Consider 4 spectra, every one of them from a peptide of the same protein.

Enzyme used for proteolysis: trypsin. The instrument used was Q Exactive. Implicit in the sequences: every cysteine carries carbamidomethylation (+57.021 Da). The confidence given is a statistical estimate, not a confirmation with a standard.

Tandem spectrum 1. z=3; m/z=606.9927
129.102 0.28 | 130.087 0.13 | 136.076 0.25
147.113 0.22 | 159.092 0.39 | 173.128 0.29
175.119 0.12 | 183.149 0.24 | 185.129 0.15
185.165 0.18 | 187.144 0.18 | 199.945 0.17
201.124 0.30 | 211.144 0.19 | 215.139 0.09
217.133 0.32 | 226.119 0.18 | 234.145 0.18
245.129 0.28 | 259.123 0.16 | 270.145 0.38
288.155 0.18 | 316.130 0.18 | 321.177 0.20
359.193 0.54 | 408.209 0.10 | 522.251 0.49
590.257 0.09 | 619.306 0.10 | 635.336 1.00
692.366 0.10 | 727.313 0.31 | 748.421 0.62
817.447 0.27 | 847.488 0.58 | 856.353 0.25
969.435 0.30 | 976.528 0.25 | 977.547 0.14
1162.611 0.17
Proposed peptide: SSLAIGQWEVILNSSSK
Reliability: 99%
Ions assigned: 147.113 y1, 234.145 y2, 321.177 y3, 408.209 y4, 522.251 y5, 635.336 y6, 748.421 y7, 847.488 y8, 976.528 y9, 1162.611 y10, 288.155 b3, 359.193 b4, 129.102 y1-H2O, 130.087 y1-NH3, 270.145 b3-H2O, 173.128 int. SL-CO, 185.129 int. LA, 201.124 int. SL, 316.130 int. WE, 159.092 imm. W

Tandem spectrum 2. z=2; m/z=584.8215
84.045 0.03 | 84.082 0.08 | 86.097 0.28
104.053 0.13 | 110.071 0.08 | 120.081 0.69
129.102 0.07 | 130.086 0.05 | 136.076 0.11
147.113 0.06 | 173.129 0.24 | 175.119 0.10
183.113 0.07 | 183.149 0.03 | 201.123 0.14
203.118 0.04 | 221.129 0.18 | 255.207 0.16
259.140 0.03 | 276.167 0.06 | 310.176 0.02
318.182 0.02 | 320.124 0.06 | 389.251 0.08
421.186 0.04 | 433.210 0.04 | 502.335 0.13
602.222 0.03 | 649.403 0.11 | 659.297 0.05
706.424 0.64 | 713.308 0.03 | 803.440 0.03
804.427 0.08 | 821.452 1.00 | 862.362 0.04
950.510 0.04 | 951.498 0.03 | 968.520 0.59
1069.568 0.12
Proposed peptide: VTFDGFLITR
Reliability: 99%
Ions assigned: 175.119 y1, 276.167 y2, 389.251 y3, 502.335 y4, 649.403 y5, 706.424 y6, 821.452 y7, 968.520 y8, 1069.568 y9, 201.123 b2, 259.140 y2-NH3, 803.440 y7-H2O, 804.427 y7-NH3, 950.510 y8-H2O, 951.498 y8-NH3, 183.113 b2-H2O, 173.129 a2, 318.182 int. GFL, 320.124 int. FDG, 433.210 int. DGFL, 86.097 imm. L/I, 120.081 imm. F

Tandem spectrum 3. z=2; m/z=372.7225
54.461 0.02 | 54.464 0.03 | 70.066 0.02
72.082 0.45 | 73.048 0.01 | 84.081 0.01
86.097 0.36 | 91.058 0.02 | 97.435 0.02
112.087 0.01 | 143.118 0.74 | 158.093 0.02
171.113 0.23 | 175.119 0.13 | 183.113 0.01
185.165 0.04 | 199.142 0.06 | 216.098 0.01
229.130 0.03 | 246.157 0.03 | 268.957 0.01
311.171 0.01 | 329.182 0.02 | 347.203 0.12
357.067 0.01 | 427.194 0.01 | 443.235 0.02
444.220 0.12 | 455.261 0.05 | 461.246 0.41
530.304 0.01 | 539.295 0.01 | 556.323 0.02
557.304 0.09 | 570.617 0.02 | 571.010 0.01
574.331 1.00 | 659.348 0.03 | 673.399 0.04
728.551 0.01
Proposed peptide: AVLNTAR
Reliability: 99%
Ions assigned: 175.119 y1, 246.157 y2, 347.203 y3, 461.246 y4, 574.331 y5, 673.399 y6, 171.113 b2, 158.093 y1-NH3, 229.130 y2-NH3, 443.235 y4-H2O, 444.220 y4-NH3, 556.323 y5-H2O, 557.304 y5-NH3, 143.118 a2, 216.098 int. NT, 311.171 int. LNT-H2O, 329.182 int. LNT, 72.082 imm. V, 86.097 imm. L/I, 112.087 imm. R-NH3

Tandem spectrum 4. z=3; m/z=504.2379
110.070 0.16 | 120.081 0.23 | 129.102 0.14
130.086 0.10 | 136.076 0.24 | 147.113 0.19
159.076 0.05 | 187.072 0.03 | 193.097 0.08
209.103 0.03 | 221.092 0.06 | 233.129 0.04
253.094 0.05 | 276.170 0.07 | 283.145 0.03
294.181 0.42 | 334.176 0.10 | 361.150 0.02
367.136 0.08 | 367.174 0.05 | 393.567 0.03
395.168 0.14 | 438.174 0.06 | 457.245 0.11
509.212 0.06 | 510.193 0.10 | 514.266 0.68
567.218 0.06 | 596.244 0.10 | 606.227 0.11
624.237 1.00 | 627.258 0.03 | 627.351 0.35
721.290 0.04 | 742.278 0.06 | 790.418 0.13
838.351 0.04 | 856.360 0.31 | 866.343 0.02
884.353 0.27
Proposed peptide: DAAHDGGPYIGYFK
Reliability: 99%
Ions assigned: 147.113 y1, 294.181 y2, 457.245 y3, 514.266 y4, 627.351 y5, 790.418 y6, 187.072 b2, 395.168 b4, 510.193 b5, 567.218 b6, 624.237 b7, 721.290 b8, 361.150 b8^2, 884.353 b9, 129.102 y1-H2O, 130.086 y1-NH3, 276.170 y2-H2O, 606.227 b7-H2O, 866.343 b9-H2O, 159.076 a2, 367.174 a4, 596.244 a7, 856.360 a9, 193.097 int. GY-CO, 209.103 int. AH, 221.092 int. GY, 253.094 int. HD, 334.176 int. YIG, 367.136 int. HDGG, 110.070 imm. H, 120.081 imm. F, 136.076 imm. Y

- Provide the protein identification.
  Flagellar filament outer layer protein (flaA, A0A0B7GZY3, Treponema phagedenis).

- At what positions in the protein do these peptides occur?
  SSLAIGQWEVILNSSSK (72-88), VTFDGFLITR (254-263), DAAHDGGPYIGYFK (264-277), AVLNTAR (286-292).

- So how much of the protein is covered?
  48 of 360 residues (13%).